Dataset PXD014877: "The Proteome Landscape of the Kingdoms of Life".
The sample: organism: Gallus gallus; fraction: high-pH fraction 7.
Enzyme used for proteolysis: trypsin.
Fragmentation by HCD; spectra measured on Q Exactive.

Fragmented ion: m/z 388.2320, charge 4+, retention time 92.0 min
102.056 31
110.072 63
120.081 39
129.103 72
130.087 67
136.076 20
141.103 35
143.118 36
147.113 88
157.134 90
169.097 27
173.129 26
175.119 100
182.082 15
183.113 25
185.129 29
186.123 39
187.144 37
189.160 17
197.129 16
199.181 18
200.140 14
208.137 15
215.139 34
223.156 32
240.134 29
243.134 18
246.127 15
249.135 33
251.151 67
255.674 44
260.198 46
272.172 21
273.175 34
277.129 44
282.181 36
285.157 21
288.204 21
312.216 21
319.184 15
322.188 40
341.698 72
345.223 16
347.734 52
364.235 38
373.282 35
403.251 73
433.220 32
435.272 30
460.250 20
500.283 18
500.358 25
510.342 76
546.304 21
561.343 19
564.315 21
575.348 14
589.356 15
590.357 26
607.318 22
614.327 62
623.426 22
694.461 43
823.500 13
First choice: LK[+57.0215]GSGNLEAIHIIK
Probability correct: 45%
Other candidates: [+57.0215]-LKGSGNLEAIHIIK, 25%
The doubt is over which residue is modified.
Assigned peaks for the first candidate: 147.113 y1 | 510.342 y4 | 403.251 y7-H2O++ | 129.103 y1-H2O | 130.087 y1-NH3 | 110.072 Imm-H | 614.327 b6 | 347.734 y6++ | 260.198 y2 | 255.674 y4++ | 694.461 y6 | 322.188 internal-AIH | 364.235 internal-IHI | 187.144 y3++ | 282.181 b2-NH3 | 373.282 y3 | 141.103 b2-H2O++ | 102.056 Imm-E | 435.272 internal-AIHI | 623.426 y5 | 312.216 y5++ | 285.157 internal-GNL | 500.283 b5 | 823.500 y7